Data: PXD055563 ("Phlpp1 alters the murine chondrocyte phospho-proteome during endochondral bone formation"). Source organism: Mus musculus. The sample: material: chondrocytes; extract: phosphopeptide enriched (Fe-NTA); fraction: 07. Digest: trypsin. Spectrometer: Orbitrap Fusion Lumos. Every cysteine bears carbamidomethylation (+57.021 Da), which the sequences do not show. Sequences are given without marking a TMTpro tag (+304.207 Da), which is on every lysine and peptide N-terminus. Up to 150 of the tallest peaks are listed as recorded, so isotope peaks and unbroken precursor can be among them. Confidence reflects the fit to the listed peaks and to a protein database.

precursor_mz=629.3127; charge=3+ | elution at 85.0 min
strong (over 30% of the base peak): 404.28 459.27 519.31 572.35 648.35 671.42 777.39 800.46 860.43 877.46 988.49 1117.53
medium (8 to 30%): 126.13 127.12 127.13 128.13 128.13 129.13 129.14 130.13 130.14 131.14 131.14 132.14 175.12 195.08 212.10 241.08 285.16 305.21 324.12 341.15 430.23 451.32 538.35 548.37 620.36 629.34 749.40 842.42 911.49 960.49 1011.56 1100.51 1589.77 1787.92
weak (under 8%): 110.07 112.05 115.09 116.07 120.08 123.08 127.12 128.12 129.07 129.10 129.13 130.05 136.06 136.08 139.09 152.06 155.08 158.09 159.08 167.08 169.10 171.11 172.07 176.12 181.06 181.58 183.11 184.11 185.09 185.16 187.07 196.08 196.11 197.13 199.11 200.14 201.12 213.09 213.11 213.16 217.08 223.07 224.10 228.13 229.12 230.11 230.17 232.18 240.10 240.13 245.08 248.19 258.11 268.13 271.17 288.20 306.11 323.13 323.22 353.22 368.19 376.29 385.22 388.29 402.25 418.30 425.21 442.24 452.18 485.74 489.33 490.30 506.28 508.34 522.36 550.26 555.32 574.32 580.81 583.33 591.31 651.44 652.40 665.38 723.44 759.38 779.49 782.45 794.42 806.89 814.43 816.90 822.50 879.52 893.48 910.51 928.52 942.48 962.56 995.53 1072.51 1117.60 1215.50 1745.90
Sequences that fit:
- VDEET(+79.97)QEVLGNLR 0.99
Modified residues: phosphorylation on T5
Calculated monoisotopic mass: 1884.9155 Da
Bond coverage: 12 of 12
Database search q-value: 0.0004
From protein: 45 kDa calcium-binding protein (Sdf4, Q61112)
Taxon: Mus musculus
Measured neutral mass: 1884.916 Da
Ions assigned:
y1: 175.12
y2: 288.20
y3: 402.25
y4: 459.27
y5: 572.35
y6: 671.42
y7: 800.46
y8: 928.52
b1: 404.28
b2: 519.31
b3: 648.35
b4: 777.39
b7: 1215.50
y1-NH3: 158.09
y2-NH3: 271.17
y3-NH3: 385.22
y4-NH3: 442.24
y5-NH3: 555.32
y7-H2O: 782.45
y8-H2O: 910.51
y8-NH3: 911.49
y9-H3PO4: 1011.56
y9-H3PO4²⁺: 506.28
b4-H2O: 759.38
b5-H3PO4: 860.43
b6-H3PO4: 988.49
b7-H3PO4: 1117.53
a1: 376.29
a3: 620.36
a4: 749.40
LG internal: 171.11
GN internal: 172.07
VL-CO internal: 185.16
NL-CO internal: 200.14
EV-CO internal: 201.12
VL internal: 213.16
DE-CO internal: 217.08
NL internal: 228.13
EV internal: 229.12
QE-CO internal: 230.11
QE-H2O internal: 240.10
DE internal: 245.08
QE internal: 258.11
LGN internal: 285.16
whole tag: 305.21
tag reporter: 126.13
tag reporter: 127.12
tag reporter: 127.12
tag reporter: 127.13
tag reporter: 128.12
tag reporter: 128.13
tag reporter: 128.13
tag reporter: 129.13
tag reporter: 129.13
tag reporter: 129.14
tag reporter: 130.13
tag reporter: 130.14
tag reporter: 131.14
tag reporter: 131.14
tag reporter: 132.14
y1 13C: 176.12